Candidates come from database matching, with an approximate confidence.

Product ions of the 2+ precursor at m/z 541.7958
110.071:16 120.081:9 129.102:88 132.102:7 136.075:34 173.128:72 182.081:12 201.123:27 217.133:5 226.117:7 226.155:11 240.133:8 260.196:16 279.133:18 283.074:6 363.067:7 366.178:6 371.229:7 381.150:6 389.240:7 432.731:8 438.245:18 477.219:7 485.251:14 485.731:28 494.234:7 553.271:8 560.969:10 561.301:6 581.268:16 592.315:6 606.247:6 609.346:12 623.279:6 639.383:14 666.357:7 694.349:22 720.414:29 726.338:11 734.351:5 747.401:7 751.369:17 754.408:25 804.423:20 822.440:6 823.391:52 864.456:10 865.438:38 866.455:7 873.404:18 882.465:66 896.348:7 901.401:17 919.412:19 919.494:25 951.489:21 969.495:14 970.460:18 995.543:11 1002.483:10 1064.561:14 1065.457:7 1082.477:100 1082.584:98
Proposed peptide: SLQDHIEKI (very strong)
Molecular formula: C47H79N13O16
Monoisotopic mass: 1081.5768 Da
Error: +0.3 ppm
Cleavages seen: 8 of 8
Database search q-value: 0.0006
Measured neutral mass: 1081.577 Da
Order not shown by the fragments: none
Fragment matches: {"1082.584": "parent", "173.128": "a2", "882.465": "y7", "823.391": "b7", "865.438": "y7-NH3", "201.123": "b2", "754.408": "y6", "694.349": "b6", "951.489": "b8", "581.268": "b5", "110.071": "immonium H", "260.196": "y2", "639.383": "y5", "995.543": "y8", "864.456": "y7-H2O", "432.731": "y7-H2O++", "553.271": "a5", "666.357": "a6", "389.240": "y3", "494.234": "internal-LQDH", "371.229": "y3-H2O", "132.102": "y1", "366.178": "internal-DHI", "381.150": "internal-QDH"}

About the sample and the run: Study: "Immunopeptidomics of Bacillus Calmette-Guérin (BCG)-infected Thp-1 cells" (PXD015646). The sample: organism: Homo sapiens infected with Mycobacterium bovis BCG; strain: THP-1; material: macrophage-like cells (PMA-differentiated); treatment: infection with BCG-GFP; extract: HLA class I-bound peptides (W6/32 immunoprecipitation); fraction: pooled even HPLC fractions. Note that the peptides were measured with no protease digestion. The mass spectrometer was Orbitrap Fusion Lumos.